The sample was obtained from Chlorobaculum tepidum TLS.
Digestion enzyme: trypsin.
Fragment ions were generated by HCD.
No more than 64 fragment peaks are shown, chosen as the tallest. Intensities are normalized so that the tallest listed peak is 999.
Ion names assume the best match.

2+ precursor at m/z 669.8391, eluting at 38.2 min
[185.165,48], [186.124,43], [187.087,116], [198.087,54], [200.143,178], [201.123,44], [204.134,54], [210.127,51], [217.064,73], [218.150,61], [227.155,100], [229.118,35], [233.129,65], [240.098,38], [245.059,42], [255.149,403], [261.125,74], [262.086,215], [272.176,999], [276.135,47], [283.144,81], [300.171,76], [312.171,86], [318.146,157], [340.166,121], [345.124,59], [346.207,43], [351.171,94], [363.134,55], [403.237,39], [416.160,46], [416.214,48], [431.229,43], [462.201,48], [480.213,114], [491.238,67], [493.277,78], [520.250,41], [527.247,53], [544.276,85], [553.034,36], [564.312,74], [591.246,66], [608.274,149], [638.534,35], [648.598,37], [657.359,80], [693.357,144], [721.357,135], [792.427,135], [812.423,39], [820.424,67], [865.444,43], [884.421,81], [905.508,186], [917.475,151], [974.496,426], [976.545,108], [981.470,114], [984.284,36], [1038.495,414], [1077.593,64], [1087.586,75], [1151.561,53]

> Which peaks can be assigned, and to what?
y2 218.150
y3 346.207
y4 493.277
y5 564.312
y6 693.357
y7 792.427
y8 905.508
y9 976.545
y10 1077.593
b2 262.086
b3 363.134
y2-NH3 201.123
b2-CH4SO 198.087
b2-NH3 245.059
b3-H2O 345.124
b4-H2O 416.160

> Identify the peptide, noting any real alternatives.
1) M(ox)NTALVEAFQAK | 99%
Further peaks fit a co-eluting peptide: WIGPYIQEM(ox)GK (2+, m/z 669.33): y2 204.134, b2 300.171, y3 351.171, y4 480.213, y5 608.274, y6 721.357, y7 884.421, y8 981.470, y9 1038.495